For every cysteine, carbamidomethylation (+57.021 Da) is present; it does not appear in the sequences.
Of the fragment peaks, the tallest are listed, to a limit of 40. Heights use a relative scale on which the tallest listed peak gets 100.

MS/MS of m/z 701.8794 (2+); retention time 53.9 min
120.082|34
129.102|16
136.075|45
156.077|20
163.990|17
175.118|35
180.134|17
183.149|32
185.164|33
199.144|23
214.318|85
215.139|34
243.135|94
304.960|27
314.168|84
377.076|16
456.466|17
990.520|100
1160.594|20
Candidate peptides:
1) IEAVPIAGFAQMR, 90%
Mods: none | Elemental formula: C63H103N17O17S | Calculated mass: 1401.7439 Da | Mass error: +0.3 ppm | Explained intensity: 51% | Cleavages seen: 4 of 12 | Protein: 3-oxoacyl-[acyl-carrier-protein] synthase 2 (kasB, P9WQD7) | Location: 201-213 | Precursor neutral mass: 1401.744 Da | Stretches of unproven order: I1-E2, P5-M12
Peaks accounted for:
120.082	immonium F
175.118	y1
215.139	a2
243.135	b2
314.168	b3
990.520	y9

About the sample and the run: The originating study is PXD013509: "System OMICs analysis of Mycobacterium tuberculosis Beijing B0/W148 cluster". organism=Mycobacterium tuberculosis. Sample details: material: cells; medium: Middlebrook 7H9 with OADC; extract: whole-cell lysate, in-gel trypsin digest. Enzymatic digestion was performed using trypsin. These spectra were measured on Q Exactive.